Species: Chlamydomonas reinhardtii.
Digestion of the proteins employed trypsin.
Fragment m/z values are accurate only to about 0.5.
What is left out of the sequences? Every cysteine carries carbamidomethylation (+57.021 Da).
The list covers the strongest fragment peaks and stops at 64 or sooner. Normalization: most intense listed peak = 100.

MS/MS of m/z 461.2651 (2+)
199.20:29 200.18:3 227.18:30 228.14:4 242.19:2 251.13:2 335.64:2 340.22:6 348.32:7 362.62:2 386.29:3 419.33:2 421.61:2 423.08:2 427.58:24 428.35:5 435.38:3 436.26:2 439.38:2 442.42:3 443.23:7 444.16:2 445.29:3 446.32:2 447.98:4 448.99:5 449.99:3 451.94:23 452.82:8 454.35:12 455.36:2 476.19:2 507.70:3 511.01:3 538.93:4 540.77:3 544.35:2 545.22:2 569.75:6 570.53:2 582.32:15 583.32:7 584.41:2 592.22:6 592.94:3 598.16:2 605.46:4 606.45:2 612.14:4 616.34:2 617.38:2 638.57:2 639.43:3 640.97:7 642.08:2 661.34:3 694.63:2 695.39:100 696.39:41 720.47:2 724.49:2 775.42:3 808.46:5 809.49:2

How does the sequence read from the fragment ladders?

Given a precursor m/z of 461.2651 and a charge of 2+, the neutral mass equals 920.516 Da.

Starting from water plus a proton (19.018), the y series reads from the C-terminus:
y(n) 454.35: +435.33 = a stretch that the mass alone does not identify
y(n) 582.32: +127.97 = K/Q
y(n) 695.39: +113.07 = L/I
y(n) 808.46: +113.07 = L/I
From the last y ion to the whole peptide (MH+): 113.06 = L/I

b-ion series, N-terminus onward, starting at 1.007 (a proton):
b2 227.18: +226.17 = a gap that could be E + P, or L/I + L/I
b3 340.22: +113.04 = L/I
b(n) 775.42: +435.20 = a stretch that the mass alone does not identify
How far from the last b ion to MH+ minus water? 128.09 = K/Q

From b 775.42, y 454.35 and the neutral mass: 307.24 = a gap that could be C(+57.02) + F, or C(+57.02) + M(+15.99)

These steps get as far as LLL(K/Q)(307.24 Da)(K/Q), leaving the gaps open. Leu and Ile weigh the same, so both are written L.

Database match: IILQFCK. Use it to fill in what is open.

307.24 Da is FC[+57.0215], whose residues add up to 307.099.
Calculated mass 920.515 Da; observed 920.516 Da.

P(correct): 98%
Explained peaks: 199.20: a_2+, 227.18: b_2+, 340.22: b_3+, 451.94: parent-H2O++, 454.35: y_3+, 455.36: y_3+ isotope, 582.32: y_4+, 583.32: y_4+ isotope, 695.39: y_5+, 696.39: y_5+ isotope, 775.42: b_6+, 808.46: y_6+, 809.49: y_6+ isotope